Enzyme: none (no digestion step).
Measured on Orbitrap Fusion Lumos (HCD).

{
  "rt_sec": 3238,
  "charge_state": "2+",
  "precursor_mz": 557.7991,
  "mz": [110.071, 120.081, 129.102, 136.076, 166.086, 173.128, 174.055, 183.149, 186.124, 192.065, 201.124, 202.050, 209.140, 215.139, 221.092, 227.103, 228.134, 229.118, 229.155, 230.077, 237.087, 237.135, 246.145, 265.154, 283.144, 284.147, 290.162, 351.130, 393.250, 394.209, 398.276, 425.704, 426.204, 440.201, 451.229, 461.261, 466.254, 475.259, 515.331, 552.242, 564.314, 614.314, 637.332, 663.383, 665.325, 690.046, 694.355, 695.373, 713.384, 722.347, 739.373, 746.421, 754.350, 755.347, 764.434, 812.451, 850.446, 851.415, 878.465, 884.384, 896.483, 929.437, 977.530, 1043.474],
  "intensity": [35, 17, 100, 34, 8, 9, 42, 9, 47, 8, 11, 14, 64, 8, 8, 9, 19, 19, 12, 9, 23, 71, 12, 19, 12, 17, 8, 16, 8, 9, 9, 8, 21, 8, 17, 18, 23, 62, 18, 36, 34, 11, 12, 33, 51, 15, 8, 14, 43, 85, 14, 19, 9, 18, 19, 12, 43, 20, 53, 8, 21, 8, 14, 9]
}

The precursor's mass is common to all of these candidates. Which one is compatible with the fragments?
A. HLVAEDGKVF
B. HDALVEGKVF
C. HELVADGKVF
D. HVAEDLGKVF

D, namely HVAEDLGKVF.

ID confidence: 0.99
Peak identities: 166.086 -> y1, 265.154 -> y2, 393.250 -> y3, 878.465 -> y8, 977.530 -> y9, 237.135 -> b2, 552.242 -> b5, 665.325 -> b6, 722.347 -> b7, 850.446 -> b8, 475.259 -> b9 2+, 290.162 -> b3-H2O, 466.254 -> b9-H2O 2+, 209.140 -> a2, 637.332 -> a6, 694.355 -> a7, 186.124 -> int GK, 201.124 -> int DL-CO, 229.118 -> int DL, 398.276 -> int LGKV, 110.071 -> Imm-H, 120.081 -> Imm-F